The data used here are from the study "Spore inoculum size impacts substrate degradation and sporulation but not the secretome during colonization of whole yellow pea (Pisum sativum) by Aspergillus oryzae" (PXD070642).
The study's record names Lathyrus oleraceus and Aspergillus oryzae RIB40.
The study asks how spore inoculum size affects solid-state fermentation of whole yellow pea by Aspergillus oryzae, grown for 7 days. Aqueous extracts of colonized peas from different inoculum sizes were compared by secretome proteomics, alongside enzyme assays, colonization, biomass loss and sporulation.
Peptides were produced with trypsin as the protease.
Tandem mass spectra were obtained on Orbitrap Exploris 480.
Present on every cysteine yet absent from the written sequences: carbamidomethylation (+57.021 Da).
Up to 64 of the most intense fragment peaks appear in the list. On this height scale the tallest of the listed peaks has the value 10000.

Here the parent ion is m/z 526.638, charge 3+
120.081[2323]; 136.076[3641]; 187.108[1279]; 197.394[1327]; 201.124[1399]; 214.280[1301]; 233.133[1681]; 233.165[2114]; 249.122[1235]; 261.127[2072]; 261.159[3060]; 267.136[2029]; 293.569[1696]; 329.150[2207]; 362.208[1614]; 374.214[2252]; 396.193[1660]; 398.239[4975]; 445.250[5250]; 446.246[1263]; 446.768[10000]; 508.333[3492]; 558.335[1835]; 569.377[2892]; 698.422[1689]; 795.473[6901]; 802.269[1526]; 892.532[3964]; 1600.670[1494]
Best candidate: M[+15.9949]ILAIQPPEAILPR (near certain)
Mods: oxidation on M1; Formula: C72H124N18O19S; Monoisotopic mass: 1576.9011 Da; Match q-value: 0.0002; From protein: DNA, SC005 (AO090005001347, Q2UQ90); Position in protein: 253-266; Precursor neutral mass: 1576.892 Da
Interpreted peaks:
a2: 233.133
b2: 261.127
b3: 374.214
y7^2: 398.239
b4: 445.250
y8^2: 446.768
b5: 558.335
y5: 569.377
y6: 698.422
y7: 795.473
y8: 892.532